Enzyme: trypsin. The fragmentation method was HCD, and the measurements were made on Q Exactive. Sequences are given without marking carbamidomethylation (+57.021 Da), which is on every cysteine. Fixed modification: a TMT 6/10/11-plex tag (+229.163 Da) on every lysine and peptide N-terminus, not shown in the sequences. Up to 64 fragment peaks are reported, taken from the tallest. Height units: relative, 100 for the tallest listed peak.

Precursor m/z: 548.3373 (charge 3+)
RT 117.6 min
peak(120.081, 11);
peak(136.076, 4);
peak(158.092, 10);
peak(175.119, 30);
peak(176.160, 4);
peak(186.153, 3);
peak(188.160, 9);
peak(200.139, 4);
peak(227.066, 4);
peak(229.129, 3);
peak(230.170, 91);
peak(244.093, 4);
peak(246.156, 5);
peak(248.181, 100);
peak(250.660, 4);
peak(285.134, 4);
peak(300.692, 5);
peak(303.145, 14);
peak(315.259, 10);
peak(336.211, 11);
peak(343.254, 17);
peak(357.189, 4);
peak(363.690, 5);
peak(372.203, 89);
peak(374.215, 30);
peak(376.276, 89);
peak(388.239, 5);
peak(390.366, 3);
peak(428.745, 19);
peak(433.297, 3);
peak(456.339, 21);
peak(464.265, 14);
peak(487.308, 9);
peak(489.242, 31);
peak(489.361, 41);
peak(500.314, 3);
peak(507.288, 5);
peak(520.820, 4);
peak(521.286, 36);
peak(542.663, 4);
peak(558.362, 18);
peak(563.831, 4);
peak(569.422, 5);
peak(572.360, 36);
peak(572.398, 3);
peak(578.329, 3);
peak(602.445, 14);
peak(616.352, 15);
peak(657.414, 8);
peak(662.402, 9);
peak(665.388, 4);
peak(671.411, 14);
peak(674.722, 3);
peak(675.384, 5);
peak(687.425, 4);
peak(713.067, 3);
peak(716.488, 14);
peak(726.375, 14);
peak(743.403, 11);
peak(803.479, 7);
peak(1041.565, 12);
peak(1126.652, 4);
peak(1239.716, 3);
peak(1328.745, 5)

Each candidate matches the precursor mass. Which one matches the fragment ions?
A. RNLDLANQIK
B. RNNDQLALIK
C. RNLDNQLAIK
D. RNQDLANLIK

It is D, RNQDLANLIK. In terms of matched b and y ions, the counts are 5 for A, 8 for B, 5 for C and 12 for D.

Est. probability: 0.99
Fragment ions: 230.170: tag ion, 244.093: QD internal, 250.660: b2^2, 363.690: b4-NH3^2, 372.203: b4^2, 376.276: y1, 428.745: b5^2, 464.265: b6^2, 489.361: y2, 500.314: b2, 521.286: b7^2, 542.663: parent-NH3^3, 602.445: y3, 716.488: y4, 726.375: b4-NH3, 743.403: b4, 1041.565: b7